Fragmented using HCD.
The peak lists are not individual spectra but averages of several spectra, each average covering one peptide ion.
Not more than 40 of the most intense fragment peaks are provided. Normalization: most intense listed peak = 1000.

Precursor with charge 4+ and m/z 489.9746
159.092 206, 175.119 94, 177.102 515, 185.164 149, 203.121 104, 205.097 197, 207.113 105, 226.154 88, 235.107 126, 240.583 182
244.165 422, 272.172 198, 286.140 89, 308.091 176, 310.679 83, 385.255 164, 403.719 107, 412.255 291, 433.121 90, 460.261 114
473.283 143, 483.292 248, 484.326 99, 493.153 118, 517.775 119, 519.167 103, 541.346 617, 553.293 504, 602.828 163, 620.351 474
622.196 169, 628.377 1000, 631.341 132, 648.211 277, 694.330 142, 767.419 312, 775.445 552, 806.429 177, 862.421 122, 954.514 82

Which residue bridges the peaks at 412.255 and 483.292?
The step is 71.037; alanine (A) has residue mass 71.037 and matches it.

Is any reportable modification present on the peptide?
Yes. Modification entry: glutathionylation on C1.

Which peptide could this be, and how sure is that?
C(+305.07)VNMVADLWHAPAPK
Chance of being right: 0.99
Not ruled out: nothing close

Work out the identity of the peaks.
y2+ at 244.17, y4+ at 412.26, y5+ at 483.29, y6+ at 620.35, y6++ at 310.68, y7+ at 806.43, y7++ at 403.72, y8++ at 460.26, y9++ at 517.78, y10++ at 553.29, y11++ at 602.83, b3+ at 622.20, y2-H2O+ at 226.15, VAD internal at 286.14, imm W at 159.09

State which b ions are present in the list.
b3.